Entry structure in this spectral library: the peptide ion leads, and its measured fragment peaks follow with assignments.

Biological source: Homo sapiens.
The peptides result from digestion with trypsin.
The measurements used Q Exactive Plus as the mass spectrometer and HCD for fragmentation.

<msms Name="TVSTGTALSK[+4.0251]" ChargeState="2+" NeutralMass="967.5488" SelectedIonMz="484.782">
<mz>101.071 102.055 126.092 128.108 129.102 133.128 137.117 147.114 151.138 154.086 155.127 161.093 173.129 187.145 189.087 199.181 201.124 203.103 215.139 218.150 238.170 242.150 243.133 258.145 270.154 288.156 338.210 351.254 400.183 418.193 422.293 513.269 523.328 580.363 632.365 652.364 681.403 750.436 767.436 768.442</mz>
<intensity>11 3 3 4 8 3 2 3 5 12 3 6 100 7 2 3 20 2 6 2 7 3 6 6 13 3 3 3 4 3 2 3 3 7 2 3 5 4 2 39</intensity>
<assignment>"" "" "" "" "" "y1-H2O" "" "" "y1" "" "" "int(ST-CO)" "a2" "" "int(ST)" "" "b2" "" "" "" "y2" "" "" "" "" "b3" "" "y3" "" "" "y4" "" "" "y6" "" "" "y7" "y8-H2O" "" "y8"</assignment>
</msms>
Posterior probability: 99%

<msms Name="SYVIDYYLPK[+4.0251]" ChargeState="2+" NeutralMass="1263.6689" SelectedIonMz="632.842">
<mz>133.128 136.076 151.138 175.119 178.086 185.128 185.165 187.144 193.097 213.160 223.108 230.181 248.191 251.103 279.099 286.151 328.188 349.122 350.173 361.276 392.097 392.183 401.178 442.160 475.230 484.614 485.232 491.248 524.342 527.248 555.247 588.314 626.308 643.320 654.318 655.330 687.400 802.434 915.513 1014.584</mz>
<intensity>4 22 4 8 4 2 8 2 2 3 100 4 31 46 4 9 3 3 7 6 2 7 3 9 3 2 3 3 2 5 9 5 4 10 4 3 4 11 12 8</intensity>
<assignment>"y1-H2O" "Y immonium" "y1" "" "" "" "int(VI-CO)" "" "" "int(VI)" "a2" "y2-H2O" "y2" "b2" "int(DY)" "" "int(VID)" "" "b3" "y3" "" "int(IDY)" "" "int(DYY)" "" "" "" "int(YVID)" "y4" "" "int(IDYY)" "" "" "" "" "" "y5" "y6" "y7" "y8"</assignment>
</msms>
Posterior probability: 99%

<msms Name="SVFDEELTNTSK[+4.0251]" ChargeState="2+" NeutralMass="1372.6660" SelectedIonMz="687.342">
<mz>147.113 151.138 159.113 173.092 173.129 187.108 201.124 216.098 217.097 235.109 237.124 238.171 240.097 245.076 258.108 259.092 263.103 275.172 339.218 374.120 392.145 453.261 517.312 521.184 554.309 630.394 667.395 743.480 778.423 796.434 814.516 907.466 915.557 925.477 946.380 1022.501 1040.506 1169.564 1186.554 1187.575</mz>
<intensity>3 3 100 3 7 33 5 4 3 8 4 5 4 4 4 3 15 3 6 5 5 10 7 4 20 9 16 6 3 16 4 5 3 19 11 4 30 5 3 34</intensity>
<assignment>"" "y1" "a2" "" "" "b2" "" "int(TN)" "" "int(FD-CO)" "" "y2" "" "int(DE)" "" "int(EE)" "int(FD)" "" "y3" "int(DEE)" "int(FDE)" "y4" "" "" "y5" "" "y6" "" "y7-H2O" "y7" "" "y8-H2O" "" "y8" "" "y9-H2O" "y9" "y10-H2O" "" "y10"</assignment>
</msms>
Posterior probability: 99%